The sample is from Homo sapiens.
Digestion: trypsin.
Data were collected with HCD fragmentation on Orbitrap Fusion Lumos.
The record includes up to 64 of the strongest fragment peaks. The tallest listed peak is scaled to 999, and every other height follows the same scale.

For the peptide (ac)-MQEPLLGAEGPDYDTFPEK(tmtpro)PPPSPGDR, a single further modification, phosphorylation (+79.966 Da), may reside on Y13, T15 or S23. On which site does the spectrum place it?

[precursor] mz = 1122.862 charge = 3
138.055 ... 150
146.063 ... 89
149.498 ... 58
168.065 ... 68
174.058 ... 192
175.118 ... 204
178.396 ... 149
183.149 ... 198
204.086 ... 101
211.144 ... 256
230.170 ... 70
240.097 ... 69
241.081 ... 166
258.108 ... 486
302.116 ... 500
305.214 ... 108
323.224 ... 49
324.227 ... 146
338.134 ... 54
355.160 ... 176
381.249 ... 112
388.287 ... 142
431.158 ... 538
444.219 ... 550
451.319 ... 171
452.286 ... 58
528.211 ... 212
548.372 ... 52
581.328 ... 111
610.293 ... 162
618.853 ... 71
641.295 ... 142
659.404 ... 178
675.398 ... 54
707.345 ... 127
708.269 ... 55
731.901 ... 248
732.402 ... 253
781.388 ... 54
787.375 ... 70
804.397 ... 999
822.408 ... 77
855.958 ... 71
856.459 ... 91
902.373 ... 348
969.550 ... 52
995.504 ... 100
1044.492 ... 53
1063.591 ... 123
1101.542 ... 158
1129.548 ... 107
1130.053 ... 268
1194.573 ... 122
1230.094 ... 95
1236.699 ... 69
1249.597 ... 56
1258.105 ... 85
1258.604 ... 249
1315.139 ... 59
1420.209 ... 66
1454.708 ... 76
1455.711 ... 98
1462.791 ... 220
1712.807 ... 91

It sits on S23: (ac)-MQEPLLGAEGPDYDTFPEK(tmtpro)PPPS(ph)PGDR. With the modification on S23 there is a fit to y6 at 708.269 and y8 at 902.373; with it on T15 there is not. With the modification on S23 there is a fit to y6 at 708.269 and y8 at 902.373; with it on Y13 there is not.

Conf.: very strong
Identified fragments: {"a1": 146.063, "b1": 174.058, "y1": 175.118, "int(PL-28)": 183.149, "int(PL)": 211.144, "int(QE-18)": 240.097, "int(QE)": 258.108, "b2": 302.116, "whole tag": 305.214, "int(PLL)": 324.227, "int(QEP)": 355.160, "int(PLLG)": 381.249, "b3": 431.158, "y4": 444.219, "int(PLLGA)": 452.286, "b4": 528.211, "int(PLLGAE)": 581.328, "y6-98": 610.293, "y9-98(2+)": 618.853, "b5": 641.295, "int(PEK(tmtpro))": 659.404, "y7-98": 707.345, "y6": 708.269, "y11-98(2+)": 731.901, "y11-98(2+) M+1": 732.402, "y8-98": 804.397, "y13-98(2+)": 855.958, "y13-98(2+) M+1": 856.459, "y8": 902.373, "y18-98(2+)": 1129.548, "y18-98(2+) M+1": 1130.053, "y9-98": 1236.699, "y21-98(2+)": 1258.105, "y21-98(2+) M+1": 1258.604, "y11-98": 1462.791}